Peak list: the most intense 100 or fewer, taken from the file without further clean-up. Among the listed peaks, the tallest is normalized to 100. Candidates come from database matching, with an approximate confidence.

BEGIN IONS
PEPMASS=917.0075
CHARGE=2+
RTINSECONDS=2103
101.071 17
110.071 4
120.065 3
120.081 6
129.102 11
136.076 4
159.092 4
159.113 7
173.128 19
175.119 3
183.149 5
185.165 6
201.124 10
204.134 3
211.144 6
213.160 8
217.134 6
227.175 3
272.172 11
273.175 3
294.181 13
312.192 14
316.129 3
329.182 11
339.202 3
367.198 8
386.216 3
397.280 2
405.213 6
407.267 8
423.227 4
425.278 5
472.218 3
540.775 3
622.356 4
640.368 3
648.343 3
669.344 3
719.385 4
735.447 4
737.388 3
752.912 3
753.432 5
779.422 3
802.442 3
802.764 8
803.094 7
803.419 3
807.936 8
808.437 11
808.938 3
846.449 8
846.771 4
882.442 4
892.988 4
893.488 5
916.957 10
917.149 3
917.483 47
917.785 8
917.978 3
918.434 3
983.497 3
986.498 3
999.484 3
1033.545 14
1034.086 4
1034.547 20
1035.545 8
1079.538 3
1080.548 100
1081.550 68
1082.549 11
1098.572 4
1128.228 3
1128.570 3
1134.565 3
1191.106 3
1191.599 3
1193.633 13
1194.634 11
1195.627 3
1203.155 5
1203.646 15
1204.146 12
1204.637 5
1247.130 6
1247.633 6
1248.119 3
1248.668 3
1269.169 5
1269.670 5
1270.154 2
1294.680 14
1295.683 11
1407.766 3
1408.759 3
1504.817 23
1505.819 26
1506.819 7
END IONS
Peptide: SIQPLTIPTYAYVNPR
Reliability: 90%
Other contenders: -
PTMs: none
Calculated mass: 1831.9832 Da
Cleavages seen: 13 of 15
From protein: NfeD-like C-terminal domain-containing protein (Amuc_1624, B2UM00)
Assignments:
- 101.071: imm Q
- 136.076: imm Y
- 173.128: a(2)
- 175.119: y(1)
- 183.149: int PL-CO
- 201.124: b(2)
- 211.144: int PL
- 272.172: y(2)
- 273.175: y(2) M+1
- 294.181: int PLT-H2O
- 312.192: int PLT
- 329.182: b(3)
- 339.202: int IQP
- 386.216: y(3)
- 425.278: int PLTI
- 540.775: y(9)++
- 622.356: b(6)-H2O
- 640.368: b(6)
- 648.343: y(5)
- 719.385: y(6)
- 735.447: b(7)-H2O
- 752.912: y(13)++
- 807.936: y(14)-H2O++
- 808.437: y(14)-H2O++ M+1
- 808.938: y(14)-H2O++ M+2
- 882.442: y(7)
- 983.497: y(8)
- 1080.548: y(9)
- 1081.550: y(9) M+1
- 1082.549: y(9) M+2
- 1193.633: y(10)
- 1194.634: y(10) M+1
- 1195.627: y(10) M+2
- 1294.680: y(11)
- 1295.683: y(11) M+1
- 1407.766: y(12)
- 1408.759: y(12) M+1
- 1504.817: y(13)
- 1505.819: y(13) M+1
- 1506.819: y(13) M+2

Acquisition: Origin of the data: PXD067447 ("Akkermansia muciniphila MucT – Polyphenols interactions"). Material from Akkermansia muciniphila ATCC BAA-835 was analysed. Conditions of this sample: strain: MucT (ATCC BAA-835); material: cells; medium: basal medium; treatment: vehicle control; time: 21 h. Enzymatic digestion was performed using trypsin. The spectra come from Orbitrap Exploris 480, and fragmentation was by HCD.